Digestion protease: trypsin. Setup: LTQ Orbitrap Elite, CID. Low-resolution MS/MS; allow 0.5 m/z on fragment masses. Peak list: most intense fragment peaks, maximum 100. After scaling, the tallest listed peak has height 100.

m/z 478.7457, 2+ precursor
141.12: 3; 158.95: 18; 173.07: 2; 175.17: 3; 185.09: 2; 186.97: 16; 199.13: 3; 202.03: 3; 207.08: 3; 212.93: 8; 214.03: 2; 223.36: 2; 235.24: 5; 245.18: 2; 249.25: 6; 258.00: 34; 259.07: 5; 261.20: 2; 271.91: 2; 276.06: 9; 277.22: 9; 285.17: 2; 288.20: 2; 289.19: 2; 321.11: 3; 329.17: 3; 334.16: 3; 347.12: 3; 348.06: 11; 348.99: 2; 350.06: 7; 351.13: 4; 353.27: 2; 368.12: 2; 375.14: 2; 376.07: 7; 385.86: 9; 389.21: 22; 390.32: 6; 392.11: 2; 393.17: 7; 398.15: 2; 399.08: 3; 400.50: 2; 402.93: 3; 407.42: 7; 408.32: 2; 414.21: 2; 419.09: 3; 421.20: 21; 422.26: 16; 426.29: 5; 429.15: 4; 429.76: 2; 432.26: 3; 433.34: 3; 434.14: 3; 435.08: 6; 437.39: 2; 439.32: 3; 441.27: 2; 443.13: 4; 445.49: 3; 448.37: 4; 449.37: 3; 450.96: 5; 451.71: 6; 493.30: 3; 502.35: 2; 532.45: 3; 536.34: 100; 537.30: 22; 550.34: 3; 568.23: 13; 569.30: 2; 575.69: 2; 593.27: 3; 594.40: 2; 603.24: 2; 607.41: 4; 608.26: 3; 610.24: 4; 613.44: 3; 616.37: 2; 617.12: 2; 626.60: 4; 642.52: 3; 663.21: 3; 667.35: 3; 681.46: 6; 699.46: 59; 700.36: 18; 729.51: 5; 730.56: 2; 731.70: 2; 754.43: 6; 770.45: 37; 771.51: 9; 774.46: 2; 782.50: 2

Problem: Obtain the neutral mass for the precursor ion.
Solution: 955.477 Da, calculated as (m/z − 1.00728) × 2.

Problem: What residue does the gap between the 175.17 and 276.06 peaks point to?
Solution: Gap 100.89: threonine (T), residue mass 101.05.

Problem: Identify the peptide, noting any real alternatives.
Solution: DAAYFLTR (prob. 99%)

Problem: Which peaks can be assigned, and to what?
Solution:
y(1)	175.17
y(2)	276.06
y(3)	389.21
y(4)	536.34
y(5)	699.46
y(6)	770.45
y(6)++	385.86
b(2)	186.97
b(3)	258.00
b(4)	421.20
b(5)	568.23
b(7)	782.50
a(2)	158.95
y(3) 13C	390.32
y(4) 13C	537.30
b(5) 13C	569.30
y(5) 13C	700.36
y(6) 13C	771.51

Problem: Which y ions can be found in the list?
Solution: y1, y2, y3, y4, y5 and y6.